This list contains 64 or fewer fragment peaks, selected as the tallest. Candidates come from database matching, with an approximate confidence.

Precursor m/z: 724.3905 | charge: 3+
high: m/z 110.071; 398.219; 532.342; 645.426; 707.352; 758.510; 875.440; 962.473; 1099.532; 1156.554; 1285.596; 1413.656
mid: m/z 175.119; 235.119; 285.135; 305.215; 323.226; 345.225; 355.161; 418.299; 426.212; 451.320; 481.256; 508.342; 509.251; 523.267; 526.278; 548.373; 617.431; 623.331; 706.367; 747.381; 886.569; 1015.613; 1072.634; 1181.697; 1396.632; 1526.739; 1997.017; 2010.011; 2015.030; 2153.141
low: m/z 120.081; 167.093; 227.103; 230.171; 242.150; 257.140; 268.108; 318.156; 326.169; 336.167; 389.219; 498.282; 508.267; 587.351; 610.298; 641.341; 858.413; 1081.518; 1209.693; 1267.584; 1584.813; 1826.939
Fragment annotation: 175.119: y1, 345.225: y3, 587.351: y5, 747.381: y6, 875.440: y7, 962.473: y8, 1099.532: y9, 1156.554: y10, 1285.596: y11, 1413.656: y12, 1526.739: y13, 418.299: b1, 532.342: b2, 645.426: b3, 758.510: b4, 886.569: b5, 1015.613: b6, 1072.634: b7, 1209.693: b8, 1584.813: b11, 1826.939: b13, 858.413: y7-17, 1081.518: y9-18, 1267.584: y11-18, 1396.632: y12-17, 617.431: a3, 1181.697: a8, 242.150: int LQ, 110.071: imm H, 305.215: tag ion
Putative IDs:
1. [+304.2071]-LNILQEGHSQC[+57.0215]LEAVR (99%)
Chemical formula: C86[13C]7H156N26[15N]2O29S | Monoisotopic mass: 2170.1489 Da | Error: +0.3 ppm | Intensity explained: 64% | Bonds covered: 13 of 15 | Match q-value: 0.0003 | Protein match: Ankyrin repeat domain-containing protein 54 (Ankrd54, Q566C8) | Order not fixed by the main ion series: L12-E13, A14-V15

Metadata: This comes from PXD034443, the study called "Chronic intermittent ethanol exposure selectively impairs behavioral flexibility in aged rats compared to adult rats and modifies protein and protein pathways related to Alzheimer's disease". Biological source: Rattus norvegicus. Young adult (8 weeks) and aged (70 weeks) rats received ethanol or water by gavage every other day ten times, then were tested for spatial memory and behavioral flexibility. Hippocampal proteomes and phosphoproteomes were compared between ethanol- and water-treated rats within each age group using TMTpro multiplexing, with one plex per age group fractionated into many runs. Recorded for this sample: material: hippocampus; time: young adult (8 weeks old at start); tmt mix: ethanol gavage and water gavage rats; fraction: 4. Digestion protease: trypsin. Instrument of acquisition: Q Exactive HF.